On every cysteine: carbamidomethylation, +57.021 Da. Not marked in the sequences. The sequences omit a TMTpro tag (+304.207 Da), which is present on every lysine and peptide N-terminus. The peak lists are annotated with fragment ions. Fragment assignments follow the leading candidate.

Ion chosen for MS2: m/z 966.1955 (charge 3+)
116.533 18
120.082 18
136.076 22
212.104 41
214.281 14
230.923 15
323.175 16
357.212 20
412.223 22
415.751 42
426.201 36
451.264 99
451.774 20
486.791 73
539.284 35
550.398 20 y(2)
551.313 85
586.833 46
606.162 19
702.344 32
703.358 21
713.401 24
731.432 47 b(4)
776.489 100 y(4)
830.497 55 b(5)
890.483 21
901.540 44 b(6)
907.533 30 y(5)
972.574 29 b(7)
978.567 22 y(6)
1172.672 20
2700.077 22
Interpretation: EPTVVAAEAATVTAATMAMPEVK
Assignment confidence: 90%
Next best: none close
Modifications: only the fixed ones | Formula: C114[13C]14H216N26[15N]4O40S2 | Theoretical neutral mass: 2895.5583 Da | Precursor mass error: +2.2 ppm | Organism: Mus musculus | Order not shown by the fragments: E1-V4, E8-M17, P20-E21, V22-K23

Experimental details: Material from Mus musculus was analysed. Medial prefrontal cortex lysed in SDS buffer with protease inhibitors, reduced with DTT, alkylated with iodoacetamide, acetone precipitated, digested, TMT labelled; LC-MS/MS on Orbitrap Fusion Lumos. The sample: material: medial prefrontal cortex. For digestion, trypsin was used. What were the spectra measured on? Orbitrap Fusion Lumos.